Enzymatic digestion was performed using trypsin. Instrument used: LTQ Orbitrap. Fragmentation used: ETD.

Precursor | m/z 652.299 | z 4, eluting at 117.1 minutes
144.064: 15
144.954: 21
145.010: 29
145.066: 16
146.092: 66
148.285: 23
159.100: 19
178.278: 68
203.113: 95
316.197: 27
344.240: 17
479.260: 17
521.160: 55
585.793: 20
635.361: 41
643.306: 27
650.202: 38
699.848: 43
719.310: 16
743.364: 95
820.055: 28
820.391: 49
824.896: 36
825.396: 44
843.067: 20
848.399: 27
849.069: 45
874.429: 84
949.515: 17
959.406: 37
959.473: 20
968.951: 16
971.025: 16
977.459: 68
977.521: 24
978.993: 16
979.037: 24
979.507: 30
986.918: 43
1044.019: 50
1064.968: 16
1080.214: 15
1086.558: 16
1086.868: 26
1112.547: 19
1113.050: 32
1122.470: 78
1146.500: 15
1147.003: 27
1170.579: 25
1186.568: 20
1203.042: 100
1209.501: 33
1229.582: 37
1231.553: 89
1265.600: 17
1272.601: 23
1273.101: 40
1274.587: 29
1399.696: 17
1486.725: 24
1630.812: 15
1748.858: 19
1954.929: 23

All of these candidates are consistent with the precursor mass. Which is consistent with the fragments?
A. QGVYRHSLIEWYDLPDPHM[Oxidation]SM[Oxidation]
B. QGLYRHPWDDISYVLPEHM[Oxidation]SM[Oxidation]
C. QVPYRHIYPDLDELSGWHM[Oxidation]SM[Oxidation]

Answer: B

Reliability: 99%
Explained peaks: c1 (146.092), c2 (203.113), c3 (316.197), c4 (479.260), z4 (521.160), c9++ (585.793), c5 (635.361), c10++ (643.306), z5 (650.202), c11++ (699.848), z12++ (719.310), c12++ (743.364), c20+++ (820.055), c20+++ isotope (820.391), c13++ (824.896), c13++ isotope (825.396), c14++ (874.429), z8 (959.406), z16++ (986.918), c17++ (1044.019), z17++ (1064.968), c18++ (1112.547), c18++ isotope (1113.050), z9 (1122.470), z18++ (1146.500), z18++ isotope (1147.003), c9 (1170.579), z19++ (1203.042), z10 (1209.501), c20++ (1229.582), z20++ (1231.553)